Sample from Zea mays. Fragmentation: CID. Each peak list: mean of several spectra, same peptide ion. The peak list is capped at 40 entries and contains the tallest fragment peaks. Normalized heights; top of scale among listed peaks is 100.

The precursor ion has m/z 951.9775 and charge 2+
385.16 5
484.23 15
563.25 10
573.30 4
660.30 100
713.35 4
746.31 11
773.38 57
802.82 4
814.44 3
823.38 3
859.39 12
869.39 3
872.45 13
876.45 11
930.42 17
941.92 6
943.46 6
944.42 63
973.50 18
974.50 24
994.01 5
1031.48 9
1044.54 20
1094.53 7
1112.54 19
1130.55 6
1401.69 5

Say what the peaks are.
b4-H2O+ at 385.16 | b5-H2O+ at 484.23 | y4+ at 563.25 | y5+ at 660.30 | b7+ at 746.31 | y6+ at 773.38 | b8+ at 859.39 | y7+ at 872.45 | b9+ at 930.42 | p-NH3++ at 943.46 | y8+ at 973.50 | b10+ at 1031.48 | y9+ at 1044.54 | b11-H2O+ at 1112.54 | b11+ at 1130.55 | y12+ at 1401.69

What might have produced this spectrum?
1) DSVTVEDIATVIPN(+0.98)C(+57.02)LR: 0.99

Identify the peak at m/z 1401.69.
The signal at m/z 1401.69 corresponds to y12+, namely the last 12 residues (EDIATVIPNCLR), charge 1+.

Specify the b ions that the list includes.
b7, b8, b9, b10 and b11.

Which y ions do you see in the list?
y4, y5, y6, y7, y8, y9 and y12.

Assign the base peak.
The identity of the m/z 660.30 peak is y5+: the last 5 residues (PNCLR), charge 1+.